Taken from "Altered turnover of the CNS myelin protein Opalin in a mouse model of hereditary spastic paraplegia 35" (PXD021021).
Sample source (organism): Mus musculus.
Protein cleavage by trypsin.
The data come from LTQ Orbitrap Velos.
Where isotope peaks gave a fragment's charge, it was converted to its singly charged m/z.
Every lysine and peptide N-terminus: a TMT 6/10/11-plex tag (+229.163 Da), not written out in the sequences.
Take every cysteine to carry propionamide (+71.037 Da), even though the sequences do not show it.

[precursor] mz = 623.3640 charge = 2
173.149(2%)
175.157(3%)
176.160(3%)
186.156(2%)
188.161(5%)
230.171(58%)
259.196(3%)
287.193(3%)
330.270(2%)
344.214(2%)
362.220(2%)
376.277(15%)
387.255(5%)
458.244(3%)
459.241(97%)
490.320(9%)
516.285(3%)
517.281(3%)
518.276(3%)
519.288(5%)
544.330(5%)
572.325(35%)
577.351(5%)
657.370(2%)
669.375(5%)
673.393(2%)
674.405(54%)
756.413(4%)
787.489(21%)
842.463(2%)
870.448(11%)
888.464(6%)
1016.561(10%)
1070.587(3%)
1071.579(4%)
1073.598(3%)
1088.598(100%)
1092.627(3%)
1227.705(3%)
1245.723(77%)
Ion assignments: y1 376.28, y2 490.32, y3 577.35, y4 674.41, y5 787.49, b1 287.19, b2 344.21, b3 459.24, b4 572.33, b5 669.38, b6 756.41, b7 870.45, a1 259.20, a4 544.33, a7 842.46, prec 1245.72, whole tag 230.17
Peptide: GGDLPSNK
Confidence in the match: 99%
Other contenders: none found
Formula: C48[13C]8H94N12[15N]2O17 | Error: +0.3 ppm | Share of listed intensity explained: 69% | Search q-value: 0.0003 | Taxon: Mus musculus | Neutral mass: 1244.713 Da